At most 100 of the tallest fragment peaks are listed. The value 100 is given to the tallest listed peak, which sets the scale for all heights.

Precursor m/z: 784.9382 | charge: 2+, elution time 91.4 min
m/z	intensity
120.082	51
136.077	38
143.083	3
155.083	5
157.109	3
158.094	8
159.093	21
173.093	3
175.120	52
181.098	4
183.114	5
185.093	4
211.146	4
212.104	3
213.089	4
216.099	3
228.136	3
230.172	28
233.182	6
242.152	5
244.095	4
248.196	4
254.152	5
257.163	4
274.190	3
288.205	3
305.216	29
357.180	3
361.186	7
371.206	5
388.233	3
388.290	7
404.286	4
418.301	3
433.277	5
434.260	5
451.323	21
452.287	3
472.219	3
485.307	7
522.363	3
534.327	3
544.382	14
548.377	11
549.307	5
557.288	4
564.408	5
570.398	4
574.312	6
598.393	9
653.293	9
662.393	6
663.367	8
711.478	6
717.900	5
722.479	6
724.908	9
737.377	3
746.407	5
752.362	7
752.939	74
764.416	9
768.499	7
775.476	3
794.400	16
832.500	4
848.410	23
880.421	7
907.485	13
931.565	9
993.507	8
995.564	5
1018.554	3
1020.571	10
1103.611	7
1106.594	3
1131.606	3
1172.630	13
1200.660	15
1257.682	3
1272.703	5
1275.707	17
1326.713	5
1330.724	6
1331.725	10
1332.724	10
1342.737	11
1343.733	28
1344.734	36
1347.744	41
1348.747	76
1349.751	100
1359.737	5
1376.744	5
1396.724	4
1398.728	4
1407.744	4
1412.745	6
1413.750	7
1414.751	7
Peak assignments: 175.120 = y1, 274.190 = y2, 388.233 = y3, 574.312 = y4, 737.377 = y5, 794.400 = y6, 907.485 = y7, 1020.571 = y8, 549.307 = b2, 662.393 = b3, 775.476 = b4, 832.500 = b5, 995.564 = b6, 157.109 = y1-18, 158.094 = y1-17, 257.163 = y2-17, 371.206 = y3-17, 557.288 = y4-17, 1103.611 = y9-64, 485.307 = b2-64, 598.393 = b3-64, 711.478 = b4-64, 768.499 = b5-64, 931.565 = b6-64, 1376.744 = b9-18, 752.939 = parent-64^2, 136.077 = imm(Y), 159.093 = imm(W), 305.216 = tag ion
Candidate: [TMTpro]-PM[Oxidation]ILGYWNVR
Est. probability: 99%
Other candidates: none found
Modifications: a TMTpro tag on the N-terminus and oxidation on M2 | Formula: C67[13C]7H114N16[15N]2O17S | Theoretical neutral mass: 1567.8506 Da | Precursor error: +7.2 ppm | Bonds covered: 8 of 9 | Taxon: Mus musculus | Precursor neutral mass: 1567.862 Da

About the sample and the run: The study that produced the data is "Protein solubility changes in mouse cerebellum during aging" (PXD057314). The sample comes from Mus musculus. Sample details: run type: fraction series; material: cerebellum; fraction: 54. Proteins were cut into peptides with trypsin. Spectra were recorded on Orbitrap Exploris 480 using HCD fragmentation.